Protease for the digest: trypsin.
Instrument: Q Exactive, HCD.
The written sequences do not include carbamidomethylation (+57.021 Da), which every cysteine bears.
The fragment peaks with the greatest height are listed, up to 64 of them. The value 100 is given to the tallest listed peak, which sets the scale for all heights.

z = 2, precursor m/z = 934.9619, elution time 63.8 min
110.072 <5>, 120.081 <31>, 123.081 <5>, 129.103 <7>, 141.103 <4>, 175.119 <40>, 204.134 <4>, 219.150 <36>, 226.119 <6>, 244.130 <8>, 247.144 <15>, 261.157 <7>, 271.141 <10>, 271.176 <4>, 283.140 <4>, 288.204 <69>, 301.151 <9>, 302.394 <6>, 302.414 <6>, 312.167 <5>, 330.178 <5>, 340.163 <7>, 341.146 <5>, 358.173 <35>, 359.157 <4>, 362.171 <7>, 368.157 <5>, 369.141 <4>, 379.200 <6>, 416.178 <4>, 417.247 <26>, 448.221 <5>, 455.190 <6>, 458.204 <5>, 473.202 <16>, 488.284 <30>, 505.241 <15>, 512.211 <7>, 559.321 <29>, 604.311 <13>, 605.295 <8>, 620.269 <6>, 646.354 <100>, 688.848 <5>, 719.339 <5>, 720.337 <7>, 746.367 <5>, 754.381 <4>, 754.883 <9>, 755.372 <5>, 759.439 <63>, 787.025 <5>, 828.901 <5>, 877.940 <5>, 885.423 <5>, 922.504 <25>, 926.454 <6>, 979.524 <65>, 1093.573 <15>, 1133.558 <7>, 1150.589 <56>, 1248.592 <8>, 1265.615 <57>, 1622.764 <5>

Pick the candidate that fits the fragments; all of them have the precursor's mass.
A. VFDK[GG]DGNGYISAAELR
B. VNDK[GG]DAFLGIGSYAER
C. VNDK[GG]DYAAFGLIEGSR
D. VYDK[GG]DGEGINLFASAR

Which one? A, VFDK[GG]DGNGYISAAELR. Count the b and y ions that match: 18 for A, 2 for B, 3 for C and 3 for D.

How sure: 0.99
Peak annotations:
120.081 → imm F
175.119 → y1+
219.150 → a2+
247.144 → b2+
271.176 → y2-NH3+
288.204 → y2+
330.178 → internal DK[GG]-CO
358.173 → internal DK[GG]
359.157 → internal SAAE
362.171 → b3+
417.247 → y3+
448.221 → internal NGYI
473.202 → internal DK[GG]D
488.284 → y4+
505.241 → internal FDK[GG]
559.321 → y5+
604.311 → b4+
620.269 → internal FDK[GG]D
646.354 → y6+
719.339 → b5+
754.381 → y13++
759.439 → y7+
885.423 → y15++
922.504 → y8+
926.454 → parent-NH3++
979.524 → y9+
1093.573 → y10+
1133.558 → y11-NH3+
1150.589 → y11+
1248.592 → y12-NH3+
1265.615 → y12+